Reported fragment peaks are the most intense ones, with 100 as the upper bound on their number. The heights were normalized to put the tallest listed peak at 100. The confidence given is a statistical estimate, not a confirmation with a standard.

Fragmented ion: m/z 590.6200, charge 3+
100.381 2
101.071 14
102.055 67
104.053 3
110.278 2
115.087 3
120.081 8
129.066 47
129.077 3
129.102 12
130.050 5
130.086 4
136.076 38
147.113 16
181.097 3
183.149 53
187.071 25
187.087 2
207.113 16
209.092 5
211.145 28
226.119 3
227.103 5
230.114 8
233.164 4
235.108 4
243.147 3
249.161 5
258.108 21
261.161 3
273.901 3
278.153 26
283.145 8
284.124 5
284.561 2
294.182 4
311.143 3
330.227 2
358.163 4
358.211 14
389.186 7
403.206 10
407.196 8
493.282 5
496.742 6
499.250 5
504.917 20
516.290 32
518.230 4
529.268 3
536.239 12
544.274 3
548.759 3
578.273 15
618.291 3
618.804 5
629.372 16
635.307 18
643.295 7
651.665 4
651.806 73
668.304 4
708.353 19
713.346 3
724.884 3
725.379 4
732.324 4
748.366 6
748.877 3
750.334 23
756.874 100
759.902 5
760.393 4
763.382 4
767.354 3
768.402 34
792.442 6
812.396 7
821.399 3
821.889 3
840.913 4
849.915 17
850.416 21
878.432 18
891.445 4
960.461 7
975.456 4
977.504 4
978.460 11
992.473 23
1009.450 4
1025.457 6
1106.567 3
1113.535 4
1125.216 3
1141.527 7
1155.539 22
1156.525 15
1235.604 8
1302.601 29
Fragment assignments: {"101.071": "a2+", "102.055": "immonium E", "104.053": "immonium M", "120.081": "immonium F", "129.066": "b2+", "129.102": "y1-H2O+", "130.086": "y1-NH3+", "136.076": "immonium Y", "147.113": "y1+", "183.149": "internal-PI-CO", "187.071": "internal-GE", "209.092": "internal-EP-H2O", "211.145": "internal-PI", "227.103": "internal-EP", "230.114": "a3+", "233.164": "internal-IF-CO", "243.147": "internal-NK", "258.108": "b3+", "261.161": "internal-IF", "278.153": "y2+", "284.124": "internal-GEP", "358.163": "internal-VEE", "358.211": "internal-PIF", "389.186": "y3-H2O+", "407.196": "y3+", "496.742": "y8++", "504.917": "y12+++", "518.230": "y4-H2O+", "536.239": "y4+", "578.273": "y9++", "635.307": "y5+", "643.295": "y10-NH3++", "651.806": "y10++", "708.353": "y11++", "732.324": "y6-H2O+", "748.366": "y12-NH3++", "750.334": "y6+", "756.874": "y12++", "812.396": "y13-H2O++", "821.399": "y13++", "878.432": "y7+", "992.473": "y8+", "1155.539": "y9+", "1302.601": "y10+"}
Match: AGEPIFYNKDVEEMK
Est. probability: 99%
Elemental formula: C79H120N18O26S; Monoisotopic mass: 1768.8342 Da; Precursor error: +2.2 ppm; Intensity explained: 70%; From protein: Na(+)-translocating NADH-quinone reductase subunit A (nqrA, F0RB65); Residues whose order the peaks leave open: A1-G2

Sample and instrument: The study covers Cellulophaga lytica and Pseudosulfitobacter pseudonitzschiae. Experimental condition: material: cells from agar colonies; medium: RMAR agar (1.2% agar). Protein digestion was performed with trypsin. Instrument used: Orbitrap Exploris 480. Fragmentation used: HCD.